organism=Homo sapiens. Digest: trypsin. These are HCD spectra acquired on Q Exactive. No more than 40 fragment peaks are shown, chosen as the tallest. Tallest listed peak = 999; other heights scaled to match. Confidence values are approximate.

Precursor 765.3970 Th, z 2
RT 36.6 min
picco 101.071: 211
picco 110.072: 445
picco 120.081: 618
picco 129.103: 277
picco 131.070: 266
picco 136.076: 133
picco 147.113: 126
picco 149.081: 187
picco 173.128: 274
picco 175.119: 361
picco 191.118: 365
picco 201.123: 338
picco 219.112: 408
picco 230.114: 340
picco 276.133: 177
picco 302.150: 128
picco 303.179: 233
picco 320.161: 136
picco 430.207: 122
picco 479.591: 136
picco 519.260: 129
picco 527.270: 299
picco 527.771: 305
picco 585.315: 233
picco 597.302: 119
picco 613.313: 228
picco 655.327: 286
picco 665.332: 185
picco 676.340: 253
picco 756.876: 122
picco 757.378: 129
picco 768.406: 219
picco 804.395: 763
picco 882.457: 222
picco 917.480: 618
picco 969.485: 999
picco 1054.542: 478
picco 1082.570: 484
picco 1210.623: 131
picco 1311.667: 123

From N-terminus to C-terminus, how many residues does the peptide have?
Residues: 13.

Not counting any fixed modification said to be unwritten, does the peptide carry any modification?
No, there is none to report.

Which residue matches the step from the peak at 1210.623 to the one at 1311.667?
Taking the difference yields 101.044, in agreement with threonine (T), residue mass 101.048.

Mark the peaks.
175.12: y1
303.18: y2
527.27: y4
655.33: y5
768.41: y6
882.46: y7
969.49: y8
1082.57: y9
1210.62: y10
1311.67: y11
219.11: b2
320.16: b3
597.30: y10-17^2
302.15: b3-18
430.21: b4-18
191.12: a2
756.88: precursor-17^2
173.13: int LS-28
201.12: int LS
230.11: int TQ
101.07: imm. Q
110.07: imm. H
120.08: imm. F
757.38: precursor-17^2 13C

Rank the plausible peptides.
{"AFTQLSNLQSHQR": "99%"}

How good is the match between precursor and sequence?
Computed m/z 765.3946, giving +3.1 ppm error.

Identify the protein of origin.
Zinc finger protein 362 (ZNF362, Q5T0B9), residues 321 to 333.